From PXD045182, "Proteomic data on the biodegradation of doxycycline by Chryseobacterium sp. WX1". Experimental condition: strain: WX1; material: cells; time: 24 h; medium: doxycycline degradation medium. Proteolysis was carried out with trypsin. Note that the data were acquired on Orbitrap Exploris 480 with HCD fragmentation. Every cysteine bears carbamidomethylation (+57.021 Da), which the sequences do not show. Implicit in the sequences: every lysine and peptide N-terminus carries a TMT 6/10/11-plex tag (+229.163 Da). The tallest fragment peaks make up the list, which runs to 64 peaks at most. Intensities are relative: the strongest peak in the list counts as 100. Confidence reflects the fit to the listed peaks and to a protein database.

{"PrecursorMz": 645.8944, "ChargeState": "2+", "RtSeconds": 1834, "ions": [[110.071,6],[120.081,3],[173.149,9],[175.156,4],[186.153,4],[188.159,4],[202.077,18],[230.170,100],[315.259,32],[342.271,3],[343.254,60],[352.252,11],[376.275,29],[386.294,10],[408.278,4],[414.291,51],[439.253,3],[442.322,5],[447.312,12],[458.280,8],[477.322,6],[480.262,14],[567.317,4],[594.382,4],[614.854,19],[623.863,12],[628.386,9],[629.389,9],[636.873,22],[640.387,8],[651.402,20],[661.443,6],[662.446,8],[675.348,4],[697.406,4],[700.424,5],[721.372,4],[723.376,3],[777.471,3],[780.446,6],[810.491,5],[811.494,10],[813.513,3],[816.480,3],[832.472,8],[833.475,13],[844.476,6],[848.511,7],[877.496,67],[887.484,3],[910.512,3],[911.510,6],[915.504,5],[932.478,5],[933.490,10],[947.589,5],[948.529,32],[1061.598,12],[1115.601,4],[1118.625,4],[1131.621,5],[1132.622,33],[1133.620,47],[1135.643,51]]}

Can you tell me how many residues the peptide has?
Residue count: 8.

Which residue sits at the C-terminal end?
Residue: lysine (K).

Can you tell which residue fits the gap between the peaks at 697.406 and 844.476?
Subtraction gives 147.070, which matches the residue mass of phenylalanine (F) (147.068).

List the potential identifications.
{"LAPEGFAK": 0.99}

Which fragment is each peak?
230.170 = whole tag | 877.496 = y6 | 343.254 = b1 | 414.291 = b2 | 948.529 = y7 | 315.259 = a1 | 376.275 = y1 | 651.402 = y4 | 447.312 = y2 | 386.294 = a2 | 640.387 = b4 | 844.476 = b6 | 780.446 = y5 | 915.504 = b7 | 697.406 = b5 | 594.382 = y3 | 439.253 = y6++ | 120.081 = immonium F | 816.480 = a6

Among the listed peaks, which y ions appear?
y1, y2, y3, y4, y5, y6 and y7.

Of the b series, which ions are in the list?
b1, b2, b4, b5, b6 and b7.

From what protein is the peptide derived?
Hemin-degrading factor (EU348_08910, A0A411DLP5, Chryseobacterium indologenes), residues 217 to 224; it is shared, with other genes numbering 3.